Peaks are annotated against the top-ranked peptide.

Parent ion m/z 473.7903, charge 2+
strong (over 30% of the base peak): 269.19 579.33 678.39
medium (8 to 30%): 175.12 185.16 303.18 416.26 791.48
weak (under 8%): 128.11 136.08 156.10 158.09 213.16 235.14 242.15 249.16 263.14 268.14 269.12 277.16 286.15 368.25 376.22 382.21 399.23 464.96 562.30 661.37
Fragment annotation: 579.33 y(4), 678.39 y(5), 269.19 b(2), 416.26 y(3), 185.16 int. IV-CO, 791.48 y(6), 175.12 y(1), 303.18 y(2), 368.25 b(3), 286.15 y(2)-NH3, 128.11 a(1), 213.16 int. IV, 562.30 y(4)-NH3, 136.08 Imm-Y, 235.14 int. VY-CO, 399.23 y(3)-NH3, 661.37 y(5)-NH3, 156.10 b(1), 263.14 int. VY, 376.22 int. IVY, 242.15 int. LQ, 249.16 int. YL-CO, 277.16 int. YL, 158.09 y(1)-NH3
Putative peptide: (+42.01)-LIVYLQR (confidence 0.99)
Mods: acetylation on the N-terminus
Formula: C45H75N11O11
Theoretical neutral mass: 945.5648 Da
Precursor mass error: +1.4 ppm
Matched intensity: 97%
Bonds covered: 6 of 6
Protein match: Thiamine-triphosphatase (THTPA, Q9BU02)
Protein positions: 194-200
Precursor neutral mass: 945.566 Da

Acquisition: The sample comes from Homo sapiens. The proteins underwent trypsin digestion. The fragmentation method was HCD.